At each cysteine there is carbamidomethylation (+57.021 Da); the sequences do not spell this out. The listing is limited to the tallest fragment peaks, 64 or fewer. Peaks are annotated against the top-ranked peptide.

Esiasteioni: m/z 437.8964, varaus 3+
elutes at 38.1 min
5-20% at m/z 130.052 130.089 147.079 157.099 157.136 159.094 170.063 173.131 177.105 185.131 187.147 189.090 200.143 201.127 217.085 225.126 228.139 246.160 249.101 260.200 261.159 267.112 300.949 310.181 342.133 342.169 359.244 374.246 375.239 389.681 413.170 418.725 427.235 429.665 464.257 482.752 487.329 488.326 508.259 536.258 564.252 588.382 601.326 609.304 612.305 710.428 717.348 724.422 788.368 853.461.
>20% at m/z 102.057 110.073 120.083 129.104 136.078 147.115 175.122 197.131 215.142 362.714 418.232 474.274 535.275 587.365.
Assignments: 175.12 [y1 +R], 246.16 [y2 +A], 359.24 [y3 +I], 474.27 [y4 +D], 587.37 [y5 +L], 724.42 [y6 +H], 362.71 [y6^2+], 853.46 [y7 +E], 427.24 [y7^2+], 535.28 [y9^2+ +SE], 418.23 [y7-18^2+], 418.73 [y7-17^2+], 482.75 [y8-18^2+], 225.13 [b2-18], 102.06 [a1], 215.14 [a2], 110.07 [imm(H)]
Hits: {"ELSEEHLDIAR": "high, 99%"}
Modified residues: none; Chemical formula: C55H90N16O21; Calculated mass: 1310.6466 Da; Precursor mass error: +15.8 ppm; Explained intensity: 33%

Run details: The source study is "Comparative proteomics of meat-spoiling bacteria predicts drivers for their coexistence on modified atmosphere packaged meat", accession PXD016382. The sample: material: bacterial cells; medium: meat simulation medium; time: exponential growth phase. Digestion was done with trypsin. Mass spectrometer Q Exactive HF-X, fragmentation HCD.